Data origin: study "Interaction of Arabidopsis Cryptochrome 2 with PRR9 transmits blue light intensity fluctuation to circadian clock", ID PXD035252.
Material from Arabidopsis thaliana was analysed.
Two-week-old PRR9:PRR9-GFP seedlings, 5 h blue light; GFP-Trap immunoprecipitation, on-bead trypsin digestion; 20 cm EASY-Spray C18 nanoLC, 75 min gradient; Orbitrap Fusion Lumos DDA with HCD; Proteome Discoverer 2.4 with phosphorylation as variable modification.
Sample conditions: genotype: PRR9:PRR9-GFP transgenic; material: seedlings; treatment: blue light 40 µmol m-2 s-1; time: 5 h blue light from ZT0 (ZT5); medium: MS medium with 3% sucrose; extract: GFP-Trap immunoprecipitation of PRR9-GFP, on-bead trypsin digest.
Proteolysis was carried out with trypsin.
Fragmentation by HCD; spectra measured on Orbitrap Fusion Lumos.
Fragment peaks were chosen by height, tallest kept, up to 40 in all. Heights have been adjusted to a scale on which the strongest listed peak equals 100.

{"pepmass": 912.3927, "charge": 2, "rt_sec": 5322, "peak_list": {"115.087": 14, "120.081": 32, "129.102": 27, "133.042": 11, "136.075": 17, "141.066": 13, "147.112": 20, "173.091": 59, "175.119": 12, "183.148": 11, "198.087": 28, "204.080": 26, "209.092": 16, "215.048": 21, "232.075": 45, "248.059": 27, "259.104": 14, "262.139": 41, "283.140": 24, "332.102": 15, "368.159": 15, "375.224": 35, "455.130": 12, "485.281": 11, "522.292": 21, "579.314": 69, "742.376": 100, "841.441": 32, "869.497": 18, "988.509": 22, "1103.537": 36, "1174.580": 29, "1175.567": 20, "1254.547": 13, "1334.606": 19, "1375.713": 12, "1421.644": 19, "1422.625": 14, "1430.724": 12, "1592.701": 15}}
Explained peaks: imm. F = 120.081, y1-H2O = 129.102, imm. C(cam) = 133.042, imm. Y = 136.075, y1 = 147.112, a2 = 204.080, b2 = 232.075, int. GNS = 259.104, y2 = 262.139, int. C[Carbamidomethyl]GN = 332.102, int. YGF = 368.159, y3 = 375.224, y4 = 522.292, y5 = 579.314, y6 = 742.376, y7 = 841.441, y8 = 988.509, y9 = 1103.537, y10 = 1174.580, y11 = 1334.606, y12 = 1421.644, y14 = 1592.701
Best candidate: AC[Carbamidomethyl]GNSC[Carbamidomethyl]ADFVYGFLDK, probability 99%
Modifications: carbamidomethylation on C2 and carbamidomethylation on C6
Precursor mass error: +3.0 ppm
Share of listed intensity explained: 66%
Bonds covered: 13 of 15
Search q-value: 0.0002
Observed mass: 1822.771 Da